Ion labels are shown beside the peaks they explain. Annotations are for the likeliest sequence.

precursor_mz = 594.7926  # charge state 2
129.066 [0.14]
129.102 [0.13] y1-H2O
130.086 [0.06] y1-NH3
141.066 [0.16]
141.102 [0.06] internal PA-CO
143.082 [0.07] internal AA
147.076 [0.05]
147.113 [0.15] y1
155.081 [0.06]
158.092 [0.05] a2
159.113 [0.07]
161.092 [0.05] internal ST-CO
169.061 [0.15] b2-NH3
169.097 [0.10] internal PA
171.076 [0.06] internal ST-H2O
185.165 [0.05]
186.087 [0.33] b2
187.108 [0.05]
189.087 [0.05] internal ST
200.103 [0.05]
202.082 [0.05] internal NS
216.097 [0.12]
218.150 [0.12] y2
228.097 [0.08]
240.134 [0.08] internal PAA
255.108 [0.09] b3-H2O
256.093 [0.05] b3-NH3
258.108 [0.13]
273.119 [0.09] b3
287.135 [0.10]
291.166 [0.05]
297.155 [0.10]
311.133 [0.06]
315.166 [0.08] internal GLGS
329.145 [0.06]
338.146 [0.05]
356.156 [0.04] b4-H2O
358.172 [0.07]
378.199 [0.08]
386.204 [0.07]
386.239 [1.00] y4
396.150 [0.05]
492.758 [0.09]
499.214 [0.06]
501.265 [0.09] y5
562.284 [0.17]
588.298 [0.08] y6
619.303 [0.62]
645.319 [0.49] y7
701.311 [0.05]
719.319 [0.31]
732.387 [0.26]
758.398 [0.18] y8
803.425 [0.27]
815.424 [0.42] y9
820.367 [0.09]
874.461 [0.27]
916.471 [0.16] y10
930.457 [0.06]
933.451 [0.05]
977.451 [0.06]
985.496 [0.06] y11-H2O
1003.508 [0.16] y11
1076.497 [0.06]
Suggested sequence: ANSTGLGSDPAAK - near certain, 99%
PTMs: none; Chemical formula: C48H81N15O20; Mass error: -6.4 ppm; Intensity explained: 52%; Backbone bonds with an ion: 10 of 12; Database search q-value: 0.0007; From protein: RAF-like serine/threonine-protein kinase PRAF (PRAF, A0A2R6XIK6)
Likely also present: GAELTPSGSEDK (2+, m/z 595.78): b2 129.066, b3 258.108, y7 719.319, y8 820.367, y9 933.451

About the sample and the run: The origin of the sample is Marchantia polymorpha. For digestion, trypsin was used. The instrument in this experiment was Orbitrap Exploris 480; ions were fragmented by HCD.